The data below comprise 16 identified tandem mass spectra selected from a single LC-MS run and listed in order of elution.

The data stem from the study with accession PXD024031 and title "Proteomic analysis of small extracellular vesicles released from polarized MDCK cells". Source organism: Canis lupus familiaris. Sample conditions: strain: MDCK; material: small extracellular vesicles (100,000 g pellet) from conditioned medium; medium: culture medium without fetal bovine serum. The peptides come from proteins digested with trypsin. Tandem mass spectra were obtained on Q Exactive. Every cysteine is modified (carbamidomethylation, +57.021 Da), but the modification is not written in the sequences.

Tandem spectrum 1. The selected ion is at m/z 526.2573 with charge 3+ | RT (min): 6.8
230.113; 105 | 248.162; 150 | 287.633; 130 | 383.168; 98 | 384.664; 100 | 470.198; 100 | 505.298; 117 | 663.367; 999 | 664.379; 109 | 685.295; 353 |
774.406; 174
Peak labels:
- 230.113: int. QT
- 248.162: y2
- 383.168: b4
- 384.664: b8-H2O++
- 470.198: b5
- 505.298: y5
- 663.367: y7
- 685.295: b7
- 774.406: y8-NH3
Candidate sequences: {"ASSHSSQTQGTGSITK": "90%"}
PTMs: none
Theoretical neutral mass: 1575.7489 Da
Error: +0.8 ppm
Bonds covered: 6 of 15
From protein: Prelamin-A/C (LMNA, A0A8C0TCD0)
Residues: 402-417
Species: Canis lupus
Neutral mass: 1575.750 Da

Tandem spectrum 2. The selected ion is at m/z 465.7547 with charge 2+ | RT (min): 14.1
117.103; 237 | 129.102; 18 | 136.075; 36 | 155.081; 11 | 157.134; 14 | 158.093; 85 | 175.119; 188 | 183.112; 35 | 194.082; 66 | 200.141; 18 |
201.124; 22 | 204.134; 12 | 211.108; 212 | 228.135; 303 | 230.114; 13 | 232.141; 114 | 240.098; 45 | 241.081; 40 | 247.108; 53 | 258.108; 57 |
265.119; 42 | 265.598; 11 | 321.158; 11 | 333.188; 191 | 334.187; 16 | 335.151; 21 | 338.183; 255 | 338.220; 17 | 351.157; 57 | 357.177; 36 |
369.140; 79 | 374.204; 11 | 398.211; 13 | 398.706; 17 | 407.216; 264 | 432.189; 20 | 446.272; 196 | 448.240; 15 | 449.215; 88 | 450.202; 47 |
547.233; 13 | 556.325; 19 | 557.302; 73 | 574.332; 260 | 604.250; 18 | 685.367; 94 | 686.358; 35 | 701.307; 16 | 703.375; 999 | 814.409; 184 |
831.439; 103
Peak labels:
- 158.093: y1-NH3
- 175.119: y1
- 200.141: a2
- 211.108: b2-NH3
- 228.135: b2
- 230.114: int. QE-CO
- 232.141: y2
- 240.098: int. QE-H2O
- 258.108: int. QE
- 333.188: y3
- 357.177: b3
- 407.216: y7-H2O++
- 446.272: y4
- 556.325: y5-H2O
- 557.302: y5-NH3
- 574.332: y5
- 685.367: y6-H2O
- 703.375: y6
- 814.409: y7-NH3
- 831.439: y7
Candidate sequences: {"VQEQLTGR": "99%"}
PTMs: none
Theoretical neutral mass: 929.4930 Da
Error: +1.9 ppm
Bonds covered: 7 of 7
From protein: Laminin subunit alpha-5 (LAMA5, A0A8C0Z4K3)
Residues: 2226-2233
Species: Canis lupus
Neutral mass: 929.495 Da

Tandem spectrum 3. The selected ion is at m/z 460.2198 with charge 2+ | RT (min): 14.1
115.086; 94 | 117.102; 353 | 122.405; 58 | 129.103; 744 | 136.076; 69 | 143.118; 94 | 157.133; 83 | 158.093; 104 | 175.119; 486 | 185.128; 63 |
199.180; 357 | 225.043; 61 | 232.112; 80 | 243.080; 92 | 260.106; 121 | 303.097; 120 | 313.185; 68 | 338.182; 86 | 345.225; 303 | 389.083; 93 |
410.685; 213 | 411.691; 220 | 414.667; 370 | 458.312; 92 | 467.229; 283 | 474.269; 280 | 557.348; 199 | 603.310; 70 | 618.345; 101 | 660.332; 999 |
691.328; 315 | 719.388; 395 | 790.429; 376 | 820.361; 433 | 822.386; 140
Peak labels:
- 158.093: y1-NH3
- 175.119: y1
- 232.112: a2
- 260.106: b2
- 345.225: y3
- 410.685: y7++
- 474.269: y4
- 603.310: y5
- 660.332: y6
- 820.361: y7
Candidate sequences: {"VCGEEGIR": "99%"}
PTMs: only the fixed ones
Theoretical neutral mass: 918.4229 Da
Error: +2.3 ppm
Bonds covered: 6 of 7
Neutral mass: 918.425 Da

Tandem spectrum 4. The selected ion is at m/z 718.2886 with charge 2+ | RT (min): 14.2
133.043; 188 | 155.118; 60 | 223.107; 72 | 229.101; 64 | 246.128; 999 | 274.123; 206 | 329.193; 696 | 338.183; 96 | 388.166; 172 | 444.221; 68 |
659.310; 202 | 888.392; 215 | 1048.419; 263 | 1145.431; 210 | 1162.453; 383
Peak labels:
- 133.043: a1
- 246.128: a2
- 274.123: b2
- 329.193: y3
- 388.166: b3
- 444.221: y4
- 659.310: y6
- 888.392: y8
- 1048.419: y9
- 1145.431: y10-NH3
- 1162.453: y10
Candidate sequences: {"CLNCNDNTDGPR": "99%"}
PTMs: only the fixed ones
Theoretical neutral mass: 1434.5616 Da
Error: +0.7 ppm
Bonds covered: 6 of 11
Neutral mass: 1434.563 Da

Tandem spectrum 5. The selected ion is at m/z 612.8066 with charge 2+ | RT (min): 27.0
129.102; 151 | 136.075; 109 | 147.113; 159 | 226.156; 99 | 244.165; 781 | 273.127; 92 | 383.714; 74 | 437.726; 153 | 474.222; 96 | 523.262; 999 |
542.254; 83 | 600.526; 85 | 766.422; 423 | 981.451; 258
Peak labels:
- 129.102: y1-H2O
- 147.113: y1
- 226.156: y2-H2O
- 244.165: y2
- 273.127: b2
- 383.714: y7++
- 523.262: int. PPRGD
- 766.422: y7
- 981.451: b9
Candidate sequences: {"[Acetyl]-MVADPPRGDPK": "90%"}
PTMs: acetylation on the N-terminus
Theoretical neutral mass: 1223.5969 Da
Error: +1.5 ppm
Bonds covered: 4 of 10
From protein: Amino acid transporter (SLC1A5, K7ZSN9)
Residues: 1-11
Species: Canis lupus
Neutral mass: 1223.599 Da

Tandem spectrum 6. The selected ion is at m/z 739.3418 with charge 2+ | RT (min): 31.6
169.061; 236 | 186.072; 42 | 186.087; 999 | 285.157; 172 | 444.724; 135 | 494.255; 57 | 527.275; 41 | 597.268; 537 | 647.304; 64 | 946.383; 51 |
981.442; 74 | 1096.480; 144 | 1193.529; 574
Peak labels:
- 169.061: b2-NH3
- 186.087: b2
- 285.157: b3
- 597.268: y10++
- 981.442: y8
- 1096.480: y9
- 1193.529: y10
Candidate sequences: {"GQVPDSCCINVTK": "90%"}
PTMs: only the fixed ones
Theoretical neutral mass: 1476.6701 Da
Error: -0.7 ppm
Bonds covered: 4 of 12
From protein: CD63 antigen (CD63, A0A8C0RX07)
Residues: 485-497
Species: Canis lupus
Neutral mass: 1476.669 Da

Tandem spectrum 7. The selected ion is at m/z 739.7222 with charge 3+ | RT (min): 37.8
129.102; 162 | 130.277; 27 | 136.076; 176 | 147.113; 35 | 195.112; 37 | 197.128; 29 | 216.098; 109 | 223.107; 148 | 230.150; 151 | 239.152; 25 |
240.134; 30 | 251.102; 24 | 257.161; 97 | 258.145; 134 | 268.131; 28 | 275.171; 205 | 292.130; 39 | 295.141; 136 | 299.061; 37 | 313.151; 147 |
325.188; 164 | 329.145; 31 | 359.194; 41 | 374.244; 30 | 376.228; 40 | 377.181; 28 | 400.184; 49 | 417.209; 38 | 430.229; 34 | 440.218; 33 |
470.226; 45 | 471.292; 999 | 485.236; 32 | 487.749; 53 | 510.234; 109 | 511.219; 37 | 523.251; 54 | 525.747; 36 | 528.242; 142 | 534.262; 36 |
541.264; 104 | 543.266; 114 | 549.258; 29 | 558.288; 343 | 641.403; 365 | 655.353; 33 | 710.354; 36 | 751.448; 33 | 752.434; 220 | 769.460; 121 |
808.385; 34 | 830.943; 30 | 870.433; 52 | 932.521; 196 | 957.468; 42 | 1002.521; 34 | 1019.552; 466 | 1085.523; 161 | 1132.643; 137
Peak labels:
- 129.102: y1-H2O
- 136.076: immonium Y
- 147.113: y1
- 197.128: int. PV
- 216.098: int. SQ
- 223.107: int. SY-CO
- 230.150: b2
- 251.102: int. SY
- 257.161: y2-H2O
- 258.145: y2-NH3
- 275.171: y2
- 292.130: int. YQ
- 295.141: int. QPS-H2O
- 313.151: int. QPS
- 325.188: int. PVQ
- 329.145: int. EAQ
- 359.194: b3
- 374.244: y3
- 400.184: int. PSQS
- 430.229: b4
- 470.226: b9-H2O++
- 471.292: y4
- 528.242: int. PSQSQ
- 534.262: b10-H2O++
- 541.264: b5-NH3
- 543.266: b10++
- 558.288: b5
- 641.403: y6
- 752.434: y7-NH3
- 769.460: y7
- 808.385: b15-H2O++
- 870.433: b8
- 932.521: y8
- 957.468: b9
- 1002.521: y9-NH3
- 1019.552: y9
- 1085.523: b10
- 1132.643: y10
Candidate sequences: {"TKEAQPSQSQISYQGLPVQK": "99%"}
PTMs: none
Theoretical neutral mass: 2216.1437 Da
Error: +0.5 ppm
Bonds covered: 15 of 19
Neutral mass: 2216.145 Da

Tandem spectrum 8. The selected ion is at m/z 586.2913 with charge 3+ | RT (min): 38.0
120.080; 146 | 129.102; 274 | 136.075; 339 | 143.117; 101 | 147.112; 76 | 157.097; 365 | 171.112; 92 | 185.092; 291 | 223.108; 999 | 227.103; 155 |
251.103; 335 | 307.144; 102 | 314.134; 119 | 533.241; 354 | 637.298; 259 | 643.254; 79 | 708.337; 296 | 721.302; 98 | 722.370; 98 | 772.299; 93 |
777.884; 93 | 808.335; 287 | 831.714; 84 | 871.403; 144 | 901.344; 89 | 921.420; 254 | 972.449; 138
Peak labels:
- 120.080: immonium F
- 129.102: y1-H2O
- 136.075: immonium Y
- 147.112: y1
- 157.097: a2
- 185.092: b2
- 227.103: int. PE
- 314.134: b3
- 637.298: y6
- 708.337: y7
- 722.370: y13++
- 777.884: y14-H2O++
- 871.403: y8
- 972.449: y9
Candidate sequences: {"SPEPVKFTYAGCSSVK": "90%"}
PTMs: only the fixed ones
Theoretical neutral mass: 1755.8502 Da
Error: +1.1 ppm
Bonds covered: 7 of 15
From protein: CCN family member 1 (CCN1, A0A8C0NHR9)
Residues: 324-339
Species: Canis lupus
Neutral mass: 1755.852 Da

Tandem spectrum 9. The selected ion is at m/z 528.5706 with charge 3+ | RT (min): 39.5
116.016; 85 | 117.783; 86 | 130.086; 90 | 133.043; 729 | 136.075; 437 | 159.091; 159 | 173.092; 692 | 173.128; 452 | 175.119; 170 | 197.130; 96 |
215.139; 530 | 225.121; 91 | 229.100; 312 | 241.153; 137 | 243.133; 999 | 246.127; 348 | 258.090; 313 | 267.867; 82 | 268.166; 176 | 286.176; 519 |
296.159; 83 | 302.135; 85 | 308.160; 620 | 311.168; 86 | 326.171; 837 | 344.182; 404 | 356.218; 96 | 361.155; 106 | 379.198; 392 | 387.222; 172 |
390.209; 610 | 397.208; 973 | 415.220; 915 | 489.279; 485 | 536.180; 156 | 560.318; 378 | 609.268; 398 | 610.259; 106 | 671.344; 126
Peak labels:
- 133.043: immonium C(cam)
- 136.075: immonium Y
- 173.128: a2
- 175.119: y1
- 361.155: b3
- 390.209: y3
- 489.279: y4
- 536.180: int. PCYD
- 560.318: y5
- 671.344: y6-NH3
Candidate sequences: {"SLCPCYDQAVSQR": "90%"}
PTMs: only the fixed ones
Theoretical neutral mass: 1582.6868 Da
Error: +2.0 ppm
Bonds covered: 5 of 12
From protein: Carbonic anhydrase (CA2, A0A8C0MM32)
Residues: 84-96
Species: Canis lupus
Neutral mass: 1582.690 Da

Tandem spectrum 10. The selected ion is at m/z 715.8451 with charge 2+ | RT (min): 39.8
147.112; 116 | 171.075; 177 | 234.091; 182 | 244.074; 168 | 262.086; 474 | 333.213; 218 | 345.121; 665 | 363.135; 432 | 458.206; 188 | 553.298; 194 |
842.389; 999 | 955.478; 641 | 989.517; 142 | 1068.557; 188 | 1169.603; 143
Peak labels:
- 147.112: y1
- 234.091: a2
- 244.074: b2-H2O
- 262.086: b2
- 333.213: y3
- 345.121: b3-H2O
- 363.135: b3
- 458.206: b4-H2O
- 553.298: y5
- 842.389: y8
- 955.478: y9
- 1068.557: y10
- 1169.603: y11
Candidate sequences: {"CTTLISSDGYVSK": "99%"}
PTMs: only the fixed ones
Theoretical neutral mass: 1429.6759 Da
Error: -0.2 ppm
Bonds covered: 7 of 12
Neutral mass: 1429.676 Da

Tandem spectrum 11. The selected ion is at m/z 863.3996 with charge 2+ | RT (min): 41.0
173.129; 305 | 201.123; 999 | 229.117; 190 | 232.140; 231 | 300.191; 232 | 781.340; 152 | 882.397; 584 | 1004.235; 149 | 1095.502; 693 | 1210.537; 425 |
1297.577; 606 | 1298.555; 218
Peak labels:
- 173.129: a2
- 201.123: b2
- 229.117: int. VE
- 232.140: y2
- 300.191: b3
- 781.340: y6
- 882.397: y7
- 1095.502: y10
- 1210.537: y11
- 1297.577: y12
Candidate sequences: {"SLVESDGGVTEQYEGR": "99%"}
PTMs: none
Theoretical neutral mass: 1724.7853 Da
Error: -0.4 ppm
Bonds covered: 8 of 15
Neutral mass: 1724.785 Da

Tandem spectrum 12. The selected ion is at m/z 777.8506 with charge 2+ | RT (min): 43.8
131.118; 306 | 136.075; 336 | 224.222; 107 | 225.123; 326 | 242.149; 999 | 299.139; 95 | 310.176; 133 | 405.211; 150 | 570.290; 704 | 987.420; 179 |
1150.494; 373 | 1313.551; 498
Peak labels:
- 136.075: immonium Y
- 225.123: b2-NH3
- 242.149: b2
- 310.176: y2
- 405.211: b3
- 570.290: y4
- 987.420: y7
- 1150.494: y8
- 1313.551: y9
Candidate sequences: {"IQYYCQEPYYK": "99%"}
PTMs: only the fixed ones
Theoretical neutral mass: 1553.6861 Da
Error: +0.4 ppm
Bonds covered: 5 of 10
Neutral mass: 1553.687 Da

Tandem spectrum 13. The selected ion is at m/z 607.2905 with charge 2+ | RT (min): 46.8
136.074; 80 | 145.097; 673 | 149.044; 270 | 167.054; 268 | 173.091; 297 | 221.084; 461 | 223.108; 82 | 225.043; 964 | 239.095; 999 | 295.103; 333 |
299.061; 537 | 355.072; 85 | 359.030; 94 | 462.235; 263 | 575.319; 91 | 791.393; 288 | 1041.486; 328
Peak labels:
- 136.074: immonium Y
- 145.097: a2
- 173.091: b2
- 462.235: y3
- 575.319: y4
- 791.393: y6
- 1041.486: y8
Candidate sequences: {"TASYSEIWEK": "90%"}
PTMs: none
Theoretical neutral mass: 1212.5663 Da
Error: +0.1 ppm
Bonds covered: 4 of 9
From protein: Glycosyltransferase 8 domain-containing protein 1 (GLT8D1, A0A8C0M9X0)
Residues: 408-417
Species: Canis lupus
Neutral mass: 1212.566 Da

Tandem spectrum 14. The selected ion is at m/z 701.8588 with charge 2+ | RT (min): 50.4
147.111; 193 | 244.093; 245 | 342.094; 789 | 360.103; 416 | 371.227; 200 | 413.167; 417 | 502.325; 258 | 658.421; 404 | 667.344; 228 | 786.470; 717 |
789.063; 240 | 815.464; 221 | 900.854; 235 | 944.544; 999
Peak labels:
- 147.111: y1
- 342.094: b3-H2O
- 360.103: b3
- 371.227: y3-H2O
- 502.325: y4
- 658.421: y6
- 786.470: y8
- 944.544: y10
Candidate sequences: {"EDDVGTGAGVLEIK": "90%"}
PTMs: none
Theoretical neutral mass: 1401.6987 Da
Error: +3.1 ppm
Bonds covered: 6 of 13
From protein: T-complex protein 1 subunit gamma (CCT3, A0A8C0T730)
Residues: 340-353
Species: Canis lupus
Neutral mass: 1401.703 Da

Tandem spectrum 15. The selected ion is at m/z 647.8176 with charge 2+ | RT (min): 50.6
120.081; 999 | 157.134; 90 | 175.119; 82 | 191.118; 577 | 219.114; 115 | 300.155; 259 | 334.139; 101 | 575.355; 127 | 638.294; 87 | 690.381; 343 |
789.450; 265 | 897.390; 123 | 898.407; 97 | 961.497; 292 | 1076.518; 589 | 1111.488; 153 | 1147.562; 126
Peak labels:
- 120.081: immonium F
- 175.119: y1
- 191.118: a2
- 219.114: b2
- 334.139: b3
- 575.355: y5
- 690.381: y6
- 789.450: y7
- 961.497: y9
- 1076.518: y10
- 1147.562: y11
Candidate sequences: {"FADGDVDTVLSR": "99%"}
PTMs: none
Theoretical neutral mass: 1293.6201 Da
Error: +0.4 ppm
Bonds covered: 7 of 11
Neutral mass: 1293.621 Da

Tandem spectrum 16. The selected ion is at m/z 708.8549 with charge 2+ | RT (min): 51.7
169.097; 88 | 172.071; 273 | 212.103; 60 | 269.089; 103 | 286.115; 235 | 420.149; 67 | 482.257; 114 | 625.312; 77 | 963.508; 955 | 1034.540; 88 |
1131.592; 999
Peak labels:
- 169.097: int. PA
- 172.071: b2
- 212.103: int. NP
- 269.089: b3-NH3
- 286.115: b3
- 482.257: y7++
- 625.312: y4
- 963.508: y7
- 1034.540: y8
- 1131.592: y9
Candidate sequences: {"NGNPAPQITWYR": "90%"}
PTMs: none
Theoretical neutral mass: 1415.6946 Da
Error: +0.5 ppm
Bonds covered: 5 of 11
From protein: Basal cell adhesion molecule (BCAM, A0A8C0RAP6)
Residues: 176-187
Species: Canis lupus
Neutral mass: 1415.695 Da